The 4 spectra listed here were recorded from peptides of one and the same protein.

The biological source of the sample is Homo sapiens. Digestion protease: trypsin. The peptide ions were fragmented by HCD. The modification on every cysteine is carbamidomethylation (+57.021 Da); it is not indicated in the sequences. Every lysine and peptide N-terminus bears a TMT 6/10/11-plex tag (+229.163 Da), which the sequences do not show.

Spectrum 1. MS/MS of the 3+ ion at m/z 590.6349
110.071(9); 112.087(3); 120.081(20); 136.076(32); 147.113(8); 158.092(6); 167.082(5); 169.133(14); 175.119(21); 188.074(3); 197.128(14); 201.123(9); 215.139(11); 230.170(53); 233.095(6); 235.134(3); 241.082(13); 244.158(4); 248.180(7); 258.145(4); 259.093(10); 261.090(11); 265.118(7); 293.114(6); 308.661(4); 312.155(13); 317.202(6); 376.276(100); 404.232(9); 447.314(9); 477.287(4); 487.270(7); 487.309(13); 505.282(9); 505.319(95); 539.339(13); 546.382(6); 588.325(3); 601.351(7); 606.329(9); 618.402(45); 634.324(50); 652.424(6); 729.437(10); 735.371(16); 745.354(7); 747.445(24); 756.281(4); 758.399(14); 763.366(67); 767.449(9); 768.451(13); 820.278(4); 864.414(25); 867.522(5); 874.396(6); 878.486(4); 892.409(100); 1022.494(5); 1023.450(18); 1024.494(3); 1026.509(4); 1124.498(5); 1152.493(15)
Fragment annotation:
ion	m/z
tag ion	230.170
internal-EM-28	233.095
internal-EE-18	241.082
y2-18^2	244.158
internal-EE	259.093
internal-EM	261.090
b1	317.202
y1	376.276
b2	404.232
a3	477.287
b3-18	487.270
y2-18	487.309
b3	505.282
y2	505.319
a4	606.329
y3	618.402
b4	634.324
y4-18	729.437
a5	735.371
b5-18	745.354
y4	747.445
b5	763.366
a6	864.414
b6-18	874.396
y5	878.486
b6	892.409
b7	1023.450
a8	1124.498
b8	1152.493
Top candidate: SSTEEEMEIEK 0.99

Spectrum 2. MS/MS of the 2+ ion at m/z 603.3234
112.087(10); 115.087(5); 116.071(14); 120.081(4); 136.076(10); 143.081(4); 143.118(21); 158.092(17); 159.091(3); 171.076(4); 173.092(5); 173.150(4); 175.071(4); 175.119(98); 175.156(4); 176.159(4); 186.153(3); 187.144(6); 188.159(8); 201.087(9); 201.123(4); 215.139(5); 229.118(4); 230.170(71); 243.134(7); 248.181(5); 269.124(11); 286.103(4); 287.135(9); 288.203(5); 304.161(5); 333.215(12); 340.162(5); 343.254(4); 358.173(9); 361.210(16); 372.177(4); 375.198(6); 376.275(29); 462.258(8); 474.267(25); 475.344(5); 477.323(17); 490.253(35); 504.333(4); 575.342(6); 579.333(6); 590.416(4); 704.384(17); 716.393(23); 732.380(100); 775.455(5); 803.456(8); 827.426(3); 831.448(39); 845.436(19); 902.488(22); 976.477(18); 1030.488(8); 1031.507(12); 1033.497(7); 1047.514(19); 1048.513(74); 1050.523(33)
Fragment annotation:
ion	m/z
immonium R-17	112.087
y1-17	158.092
internal-AE-28	173.092
y1	175.119
internal-AE	201.087
internal-EV-28	201.123
internal-EL-28	215.139
internal-EV	229.118
tag ion	230.170
internal-EL	243.134
y2-17	287.135
y2	304.161
a1	333.215
y3-17	358.173
b1	361.210
internal-ELE	372.177
y3	375.198
a2	462.258
y4	474.267
b2	490.253
a3	575.342
a4	704.384
y6	716.393
b4	732.380
a5	803.456
y7-18	827.426
b5	831.448
y7	845.436
b6	902.488
Top candidate: MELEVAER 0.99

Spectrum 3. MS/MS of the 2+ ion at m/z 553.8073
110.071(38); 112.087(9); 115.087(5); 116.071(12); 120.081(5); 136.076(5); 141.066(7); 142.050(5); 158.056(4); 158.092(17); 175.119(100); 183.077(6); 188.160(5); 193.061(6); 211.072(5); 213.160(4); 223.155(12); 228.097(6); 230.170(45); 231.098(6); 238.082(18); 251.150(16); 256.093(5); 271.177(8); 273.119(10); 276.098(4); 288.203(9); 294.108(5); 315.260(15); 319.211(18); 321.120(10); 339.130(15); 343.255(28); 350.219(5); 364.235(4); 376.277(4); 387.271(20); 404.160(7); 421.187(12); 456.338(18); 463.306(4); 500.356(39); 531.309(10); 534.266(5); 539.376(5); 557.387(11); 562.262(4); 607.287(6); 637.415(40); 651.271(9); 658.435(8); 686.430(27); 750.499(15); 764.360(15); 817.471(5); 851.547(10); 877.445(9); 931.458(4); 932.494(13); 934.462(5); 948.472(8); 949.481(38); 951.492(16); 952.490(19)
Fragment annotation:
ion	m/z
immonium R-17	112.087
y1-17	158.092
y1	175.119
tag ion	230.170
y2-17	273.119
a1	315.260
b1	343.255
y3-17	404.160
y3	421.187
b2	456.338
b3-18	539.376
b3	557.387
y5	651.271
a4	658.435
b4	686.430
y6	764.360
b5	817.471
b6	932.494
Top candidate: LITEMDR 0.99

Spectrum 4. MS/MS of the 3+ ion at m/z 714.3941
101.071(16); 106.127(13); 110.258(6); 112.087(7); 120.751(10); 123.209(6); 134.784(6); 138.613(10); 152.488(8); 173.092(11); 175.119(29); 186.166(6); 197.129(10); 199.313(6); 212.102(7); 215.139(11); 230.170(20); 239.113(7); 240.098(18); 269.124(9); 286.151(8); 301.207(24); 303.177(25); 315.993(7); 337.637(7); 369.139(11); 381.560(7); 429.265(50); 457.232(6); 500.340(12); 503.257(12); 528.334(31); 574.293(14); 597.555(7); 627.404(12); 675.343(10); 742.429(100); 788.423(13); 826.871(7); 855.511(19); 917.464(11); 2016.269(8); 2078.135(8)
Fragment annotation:
ion	m/z
immonium Q	101.071
immonium R-17	112.087
internal-TA	173.092
y1	175.119
internal-LT-18	197.129
internal-LT	215.139
tag ion	230.170
y2-17	286.151
b1	301.207
y2	303.177
b2	429.265
a3	500.340
y4	503.257
b3	528.334
y5	574.293
b4	627.404
y6	675.343
b5	742.429
y7	788.423
b6	855.511
y8	917.464
Top candidate: AQVVDLLQQELTAAEQR 0.99

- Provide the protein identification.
  Golgin subfamily B member 1 (GOLGB1, Q14789).